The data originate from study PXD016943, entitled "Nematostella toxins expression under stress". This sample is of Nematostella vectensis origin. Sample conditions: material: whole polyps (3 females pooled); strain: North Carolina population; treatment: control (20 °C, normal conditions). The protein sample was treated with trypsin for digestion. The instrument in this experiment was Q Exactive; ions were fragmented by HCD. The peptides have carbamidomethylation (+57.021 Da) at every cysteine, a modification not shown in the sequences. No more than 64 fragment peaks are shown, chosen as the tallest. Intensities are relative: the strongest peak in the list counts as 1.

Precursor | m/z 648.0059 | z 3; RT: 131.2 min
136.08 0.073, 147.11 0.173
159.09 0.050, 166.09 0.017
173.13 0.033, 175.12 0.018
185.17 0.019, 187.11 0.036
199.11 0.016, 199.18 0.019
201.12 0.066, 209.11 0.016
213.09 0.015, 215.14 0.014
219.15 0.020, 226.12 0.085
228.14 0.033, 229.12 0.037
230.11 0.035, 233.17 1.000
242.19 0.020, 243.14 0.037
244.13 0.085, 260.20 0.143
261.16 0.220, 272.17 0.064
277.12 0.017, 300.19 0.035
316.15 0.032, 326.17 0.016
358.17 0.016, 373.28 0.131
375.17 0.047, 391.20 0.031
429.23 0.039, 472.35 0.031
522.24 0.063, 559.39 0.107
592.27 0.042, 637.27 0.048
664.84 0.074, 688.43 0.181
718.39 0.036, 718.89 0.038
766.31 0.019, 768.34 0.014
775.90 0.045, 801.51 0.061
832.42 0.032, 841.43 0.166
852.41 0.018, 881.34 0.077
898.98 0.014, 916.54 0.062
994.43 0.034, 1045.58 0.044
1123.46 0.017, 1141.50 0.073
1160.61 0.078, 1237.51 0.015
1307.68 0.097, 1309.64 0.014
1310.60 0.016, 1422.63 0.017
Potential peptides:
* FIMDKFDEDIESVLIK (99%)
Mods: none; Calculated mass: 1940.9805 Da; Bond coverage: 14 of 15; Source protein: Saposin B-type domain-containing protein (NEMVEDRAFT_v1g238751, A7RJI4); Protein positions: 91-106; Order taken from the database: F1-I2
Labelled peaks:
147.11  y1
187.11  int. SV
201.12  int. DI-CO
215.14  int. IE-CO
229.12  int. DI
233.17  a2
242.19  y2-H2O
243.14  int. IE
244.13  int. DK
260.20  y2
261.16  b2
300.19  int. SVL
316.15  int. ESV
373.28  y3
375.17  int. MDK
391.20  int. DKF
429.23  int. IESV
472.35  y4
522.24  int. MDKF
559.39  y5
688.43  y6
718.39  y12++
718.89  y12++ isotope
775.90  y13++
801.51  y7
832.42  y14-H2O++
841.43  y14++
916.54  y8
1045.58  y9
1141.50  b9
1160.61  y10
1307.68  y11